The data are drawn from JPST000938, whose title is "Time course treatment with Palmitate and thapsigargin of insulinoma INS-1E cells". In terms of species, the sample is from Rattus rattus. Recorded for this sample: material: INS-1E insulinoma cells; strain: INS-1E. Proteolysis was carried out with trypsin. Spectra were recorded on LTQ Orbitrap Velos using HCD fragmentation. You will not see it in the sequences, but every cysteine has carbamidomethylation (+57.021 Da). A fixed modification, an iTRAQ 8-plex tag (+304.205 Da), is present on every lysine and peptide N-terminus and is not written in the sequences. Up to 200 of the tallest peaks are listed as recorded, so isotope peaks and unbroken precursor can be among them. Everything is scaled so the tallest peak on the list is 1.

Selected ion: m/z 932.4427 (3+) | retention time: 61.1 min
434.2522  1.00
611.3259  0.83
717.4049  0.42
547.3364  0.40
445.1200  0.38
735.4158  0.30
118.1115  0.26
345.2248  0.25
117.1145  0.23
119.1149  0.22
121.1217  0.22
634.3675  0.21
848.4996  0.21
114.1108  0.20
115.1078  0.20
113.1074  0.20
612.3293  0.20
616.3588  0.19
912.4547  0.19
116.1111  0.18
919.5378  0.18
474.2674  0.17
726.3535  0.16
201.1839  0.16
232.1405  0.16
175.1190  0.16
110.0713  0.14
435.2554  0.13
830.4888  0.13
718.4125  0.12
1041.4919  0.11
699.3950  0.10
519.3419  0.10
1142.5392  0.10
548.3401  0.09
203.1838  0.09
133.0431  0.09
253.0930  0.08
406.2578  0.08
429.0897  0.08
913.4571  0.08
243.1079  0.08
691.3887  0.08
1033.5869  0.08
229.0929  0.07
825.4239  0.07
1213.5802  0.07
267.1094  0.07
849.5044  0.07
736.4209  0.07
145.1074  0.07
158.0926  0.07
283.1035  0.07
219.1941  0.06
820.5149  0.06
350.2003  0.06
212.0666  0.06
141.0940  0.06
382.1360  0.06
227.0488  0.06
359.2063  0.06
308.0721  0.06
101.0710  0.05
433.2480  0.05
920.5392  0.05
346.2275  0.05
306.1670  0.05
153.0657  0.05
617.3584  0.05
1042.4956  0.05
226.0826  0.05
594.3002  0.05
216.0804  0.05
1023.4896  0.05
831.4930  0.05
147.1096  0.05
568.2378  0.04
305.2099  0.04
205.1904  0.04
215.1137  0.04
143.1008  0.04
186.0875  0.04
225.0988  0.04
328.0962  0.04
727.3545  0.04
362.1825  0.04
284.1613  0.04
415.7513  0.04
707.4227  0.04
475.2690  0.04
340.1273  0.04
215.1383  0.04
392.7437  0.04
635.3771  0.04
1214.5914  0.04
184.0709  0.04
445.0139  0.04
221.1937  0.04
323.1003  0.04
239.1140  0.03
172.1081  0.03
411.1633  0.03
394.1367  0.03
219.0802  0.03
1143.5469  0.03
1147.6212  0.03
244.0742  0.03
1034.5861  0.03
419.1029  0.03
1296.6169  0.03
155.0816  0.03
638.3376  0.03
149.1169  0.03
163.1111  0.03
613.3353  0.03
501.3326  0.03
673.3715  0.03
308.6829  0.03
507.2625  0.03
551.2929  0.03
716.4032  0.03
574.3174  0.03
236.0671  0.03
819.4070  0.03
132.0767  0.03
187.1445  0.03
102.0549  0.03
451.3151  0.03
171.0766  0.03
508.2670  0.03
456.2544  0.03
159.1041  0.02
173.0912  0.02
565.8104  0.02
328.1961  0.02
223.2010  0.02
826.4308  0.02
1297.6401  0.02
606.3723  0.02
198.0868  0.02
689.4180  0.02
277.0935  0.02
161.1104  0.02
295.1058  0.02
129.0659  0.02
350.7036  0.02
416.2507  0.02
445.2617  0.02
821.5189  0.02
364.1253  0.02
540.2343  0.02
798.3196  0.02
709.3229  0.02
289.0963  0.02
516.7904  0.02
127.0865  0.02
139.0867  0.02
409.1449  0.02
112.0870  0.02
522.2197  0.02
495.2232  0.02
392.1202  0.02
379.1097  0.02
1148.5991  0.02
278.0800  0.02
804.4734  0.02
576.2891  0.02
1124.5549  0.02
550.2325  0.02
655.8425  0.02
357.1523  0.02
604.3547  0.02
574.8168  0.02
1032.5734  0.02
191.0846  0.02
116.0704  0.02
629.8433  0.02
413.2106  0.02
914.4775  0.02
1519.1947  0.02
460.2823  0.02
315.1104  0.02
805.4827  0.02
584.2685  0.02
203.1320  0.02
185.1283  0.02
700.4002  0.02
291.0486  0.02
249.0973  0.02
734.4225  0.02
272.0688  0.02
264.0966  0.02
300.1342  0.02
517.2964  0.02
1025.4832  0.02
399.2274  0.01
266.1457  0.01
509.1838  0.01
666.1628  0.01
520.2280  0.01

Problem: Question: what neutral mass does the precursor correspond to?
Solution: In daltons, 2794.306, from (m/z − 1.00728) × 3.

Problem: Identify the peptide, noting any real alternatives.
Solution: EISTLANNQCM(ox)ATESVDHELGR
Assignment confidence: 0.99

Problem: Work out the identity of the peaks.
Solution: immonium Q = 101.0710 | immonium E = 102.0549 | immonium H = 110.0713 | immonium R-NH3 = 112.0870 | reporter ion = 113.1074 | reporter ion = 114.1108 | reporter ion = 115.1078 | reporter ion = 116.1111 | reporter ion = 117.1145 | reporter ion = 118.1115 | reporter ion = 119.1149 | reporter ion = 121.1217 | immonium C(cam) = 133.0431 | AT-H2O internal = 155.0816 | y1-NH3 = 158.0926 | AT internal = 173.0912 | y1 = 175.1190 | LA internal = 185.1283 | AN internal = 186.0875 | TL-CO internal = 187.1445 | M(ox)A-CO internal = 191.0846 | y2-NH3 = 215.1137 | TL internal = 215.1383 | M(ox)A internal = 219.0802 | DH-CO internal = 225.0988 | NN internal = 229.0929 | y2 = 232.1405 | HE-CO internal = 239.1140 | NQ internal = 243.1079 | HE-H2O internal = 249.0973 | DH internal = 253.0930 | HE internal = 267.1094 | QC internal = 289.0963 | ANN internal = 300.1342 | cleaved tag = 305.2099 | y5++ = 306.1670 | CM(ox) internal = 308.0721 | y3-NH3 = 328.1961 | y3 = 345.2248 | y3 isotope = 346.2275 | NNQ internal = 357.1523 | DHE-H2O internal = 364.1253 | CM(ox)A internal = 379.1097 | DHE internal = 382.1360 | a1 = 406.2578 | y7++ = 413.2106 | b1 = 434.2522 | b1 isotope = 435.2554 | y4-H2O = 456.2544 | y4 = 474.2674 | y4 isotope = 475.2690 | DHEL internal = 495.2232 | a2 = 519.3419 | b2 = 547.3364 | b2 isotope = 548.3401 | y5-NH3 = 594.3002 | a3 = 606.3723 | y5 = 611.3259 | y5 isotope = 612.3293 | y5 2nd isotope = 613.3353 | b3-H2O = 616.3588 | b3-H2O isotope = 617.3584 | b3 = 634.3675 | b3 isotope = 635.3771 | a4 = 707.4227 | y6-NH3 = 709.3229 | b4-H2O = 717.4049 | b4-H2O isotope = 718.4125 | y6 = 726.3535 | y6 isotope = 727.3545 | b4 = 735.4158 | b4 isotope = 736.4209 | a5 = 820.5149 | a5 isotope = 821.5189 | y7 = 825.4239 | y7 isotope = 826.4308 | b5-H2O = 830.4888 | b5-H2O isotope = 831.4930 | b5 = 848.4996 | b5 isotope = 849.5044 | y8 = 912.4547 | y8 isotope = 913.4571 | b6 = 919.5378 | b6 isotope = 920.5392 | y9-H2O = 1023.4896 | b7 = 1033.5869 | b7 isotope = 1034.5861 | y9 = 1041.4919 | y9 isotope = 1042.4956 | y10 = 1142.5392 | y10 isotope = 1143.5469 | b8 = 1147.6212 | y11 = 1213.5802 | y11 isotope = 1214.5914 | y12-CH4SO = 1296.6169 | y12-CH4SO isotope = 1297.6401

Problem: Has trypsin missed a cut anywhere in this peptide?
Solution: No site was missed.

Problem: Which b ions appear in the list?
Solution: b1, b2, b3, b4, b5, b6, b7 and b8.

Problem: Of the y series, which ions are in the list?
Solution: y1, y2, y3, y4, y5, y6, y7, y8, y9, y10 and y11.

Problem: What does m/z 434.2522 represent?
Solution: The signal at m/z 434.2522 corresponds to b1, namely the first residue (E), charge 1+.